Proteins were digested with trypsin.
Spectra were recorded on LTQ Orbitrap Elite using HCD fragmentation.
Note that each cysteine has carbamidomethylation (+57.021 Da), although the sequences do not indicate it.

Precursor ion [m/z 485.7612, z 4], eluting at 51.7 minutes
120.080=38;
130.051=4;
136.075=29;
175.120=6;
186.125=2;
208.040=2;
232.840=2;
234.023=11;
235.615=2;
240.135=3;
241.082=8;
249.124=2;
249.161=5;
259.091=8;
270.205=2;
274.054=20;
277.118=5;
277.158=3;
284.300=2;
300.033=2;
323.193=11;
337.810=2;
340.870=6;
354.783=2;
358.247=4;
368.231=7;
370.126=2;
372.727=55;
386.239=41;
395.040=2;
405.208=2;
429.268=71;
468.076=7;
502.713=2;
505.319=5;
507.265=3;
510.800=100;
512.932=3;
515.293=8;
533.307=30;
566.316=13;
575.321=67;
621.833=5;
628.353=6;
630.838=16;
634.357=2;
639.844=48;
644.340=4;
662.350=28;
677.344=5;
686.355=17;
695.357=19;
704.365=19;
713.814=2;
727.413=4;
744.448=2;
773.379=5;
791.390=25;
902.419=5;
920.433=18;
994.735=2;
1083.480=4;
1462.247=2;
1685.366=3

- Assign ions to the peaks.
  120.080: immonium F, 136.075: immonium Y, 175.120: y1, 186.125: b2, 241.082: int(EE-H2O), 249.124: int(FE-CO), 259.091: int(EE), 277.118: int(FE), 323.193: y5²⁺, 340.870: y8³⁺, 358.247: a4, 368.231: b4-H2O, 372.727: y6²⁺, 386.239: b4, 429.268: y7²⁺, 510.800: y8²⁺, 515.293: b5-H2O, 533.307: b5, 566.316: y9-H2O²⁺, 575.321: y9²⁺, 628.353: y5-NH3, 630.838: y10-H2O²⁺, 634.357: a6, 639.844: y10²⁺, 644.340: b6-H2O, 662.350: b6, 695.357: y11-H2O²⁺, 704.365: y11²⁺, 727.413: y6-NH3, 744.448: y6, 773.379: b7-H2O, 791.390: b7, 902.419: b8-H2O, 920.433: b8

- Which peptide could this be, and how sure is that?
  KGTVFEEEYLVNSLRR
Confidence: confident

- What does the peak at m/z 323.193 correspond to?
  Assignment for m/z 323.193: y5²⁺, i.e. the last 5 residues (NSLRR), charge 2+.

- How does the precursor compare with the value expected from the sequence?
  The calculated value is m/z 485.7614, and the resulting error is -0.3 ppm.